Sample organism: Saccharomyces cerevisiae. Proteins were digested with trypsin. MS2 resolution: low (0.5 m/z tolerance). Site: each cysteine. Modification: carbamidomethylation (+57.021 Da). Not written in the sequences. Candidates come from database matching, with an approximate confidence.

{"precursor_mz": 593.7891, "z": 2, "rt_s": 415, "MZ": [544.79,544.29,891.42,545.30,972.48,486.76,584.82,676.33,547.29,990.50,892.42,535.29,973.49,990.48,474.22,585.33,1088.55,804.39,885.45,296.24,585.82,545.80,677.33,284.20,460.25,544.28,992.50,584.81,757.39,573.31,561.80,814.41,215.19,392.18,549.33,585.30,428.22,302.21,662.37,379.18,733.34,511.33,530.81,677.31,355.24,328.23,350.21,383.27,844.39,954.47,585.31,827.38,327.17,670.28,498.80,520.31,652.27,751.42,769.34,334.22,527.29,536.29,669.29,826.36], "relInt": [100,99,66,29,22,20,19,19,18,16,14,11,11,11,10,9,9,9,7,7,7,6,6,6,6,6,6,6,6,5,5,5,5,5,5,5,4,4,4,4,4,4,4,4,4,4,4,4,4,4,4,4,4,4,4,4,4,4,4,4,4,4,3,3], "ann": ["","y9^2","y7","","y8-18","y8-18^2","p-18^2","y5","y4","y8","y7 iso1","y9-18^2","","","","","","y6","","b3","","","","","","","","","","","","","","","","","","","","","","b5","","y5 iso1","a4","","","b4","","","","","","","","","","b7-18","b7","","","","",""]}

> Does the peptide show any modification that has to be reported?
No, none to report.

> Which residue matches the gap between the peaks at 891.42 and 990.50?
For a gap of 99.08, the match is valine (V), with residue mass 99.07.

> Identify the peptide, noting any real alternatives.
VPVSQEENER, 0.99

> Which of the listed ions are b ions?
b3, b4, b5 and b7.